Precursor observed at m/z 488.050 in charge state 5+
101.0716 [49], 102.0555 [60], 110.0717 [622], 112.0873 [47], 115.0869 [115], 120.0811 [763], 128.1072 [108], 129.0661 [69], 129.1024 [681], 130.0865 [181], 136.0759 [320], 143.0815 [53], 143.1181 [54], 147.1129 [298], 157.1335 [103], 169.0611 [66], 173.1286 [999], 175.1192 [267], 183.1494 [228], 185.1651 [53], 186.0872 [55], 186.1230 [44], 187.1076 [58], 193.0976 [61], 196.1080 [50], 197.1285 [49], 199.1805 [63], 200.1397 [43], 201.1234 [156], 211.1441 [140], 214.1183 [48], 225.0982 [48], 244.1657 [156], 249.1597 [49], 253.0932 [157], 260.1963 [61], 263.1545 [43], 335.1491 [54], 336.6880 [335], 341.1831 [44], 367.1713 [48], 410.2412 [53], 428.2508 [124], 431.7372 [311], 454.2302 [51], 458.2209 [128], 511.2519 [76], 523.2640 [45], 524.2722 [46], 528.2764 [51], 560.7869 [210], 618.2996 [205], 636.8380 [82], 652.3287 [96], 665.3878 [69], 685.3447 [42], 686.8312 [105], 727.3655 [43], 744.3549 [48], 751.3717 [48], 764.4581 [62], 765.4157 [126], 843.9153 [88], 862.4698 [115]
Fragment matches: 110.0717 (Imm-H), 112.0873 (Imm-R-NH3), 115.0869 (internal AA-CO), 120.0811 (Imm-F), 130.0865 (y3+++), 143.0815 (internal AA), 173.1286 (a2), 175.1192 (y1), 187.1076 (internal VS), 201.1234 (b2), 225.0982 (internal DH-CO), 244.1657 (a3), 253.0932 (internal DH), 263.1545 (y4++), 336.6880 (y5++), 458.2209 (b5), 511.2519 (y8++), 524.2722 (b10-NH3++), 560.7869 (y9++), 618.2996 (y10++), 686.8312 (y11++)
Best hit: SIAADHKDLIHDVSFDFHGRR (99%)
Modified residues: none
Source protein: Nucleoporin SEH1 (SEH1L, Q96EE3)
Measured neutral mass: 2435.214 Da

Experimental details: The sample was prepared from Homo sapiens. Sample conditions: material: peripheral blood mononuclear cells; treatment: untreated control; extract: nuclear proteins; method: Q Exactive LC-MS/MS. The proteins underwent trypsin digestion. Fragmented by HCD.